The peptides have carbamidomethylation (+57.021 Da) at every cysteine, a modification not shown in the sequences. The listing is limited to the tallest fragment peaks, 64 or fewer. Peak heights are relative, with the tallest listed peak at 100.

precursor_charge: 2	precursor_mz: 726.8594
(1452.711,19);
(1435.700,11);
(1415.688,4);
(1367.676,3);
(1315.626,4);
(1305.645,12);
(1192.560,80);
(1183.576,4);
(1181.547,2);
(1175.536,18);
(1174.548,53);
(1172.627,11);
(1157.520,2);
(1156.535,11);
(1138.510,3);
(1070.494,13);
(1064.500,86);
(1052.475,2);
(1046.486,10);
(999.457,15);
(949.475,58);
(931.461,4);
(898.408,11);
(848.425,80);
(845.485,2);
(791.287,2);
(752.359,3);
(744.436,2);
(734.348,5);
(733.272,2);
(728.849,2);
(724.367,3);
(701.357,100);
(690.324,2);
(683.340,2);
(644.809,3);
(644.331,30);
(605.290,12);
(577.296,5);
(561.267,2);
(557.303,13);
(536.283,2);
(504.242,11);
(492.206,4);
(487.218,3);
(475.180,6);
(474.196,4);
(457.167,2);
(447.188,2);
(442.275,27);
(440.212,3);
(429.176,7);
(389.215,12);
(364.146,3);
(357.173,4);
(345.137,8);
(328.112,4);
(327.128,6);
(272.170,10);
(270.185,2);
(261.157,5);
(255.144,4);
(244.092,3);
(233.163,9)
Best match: FLQDTFGSDGLPR
Reliability: very strong, 99%
Also possible: n/a
PTMs: none; Chemical formula: C65H97N17O21; Calculated mass: 1451.7045 Da; Precursor error: -0.2 ppm; Share of listed intensity explained: 83%; Bonds covered: 10 of 12; Taxon: Mus musculus; Residues whose order the peaks leave open: G10-L11, P12-R13
Peak identities:
701.357 → y7
1064.500 → y10
848.425 → y8
1192.560 → y11
949.475 → y9
1174.548 → y11-H2O
644.331 → y6
442.275 → y4
1452.711 → prec
1175.536 → y11-NH3
557.303 → y5
605.290 → b5
389.215 → b3
1305.645 → y12
504.242 → b4
1046.486 → y10-H2O
272.170 → y2
233.163 → a2
345.137 → int(QDT)
327.128 → int(QDT-H2O)
261.157 → b2
734.348 → b6-H2O
577.296 → a5
492.206 → int(QDTF)
357.173 → int(LQD)
931.461 → y9-H2O
255.144 → y2-NH3
244.092 → int(QD)
752.359 → b6
644.809 → y12-NH3++
487.218 → b4-NH3
724.367 → a6
683.340 → y7-H2O
1181.547 → b11

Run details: Source organism: Mus musculus. Sample details: material: sperm from caudal epididymis; time: 8 weeks old; multiplexed genotypes: Tmem232 knockout and wild type. The proteins underwent trypsin digestion. Instrument for these spectra: timsTOF Pro. Charge deconvolution was applied to those fragments whose charge was readable.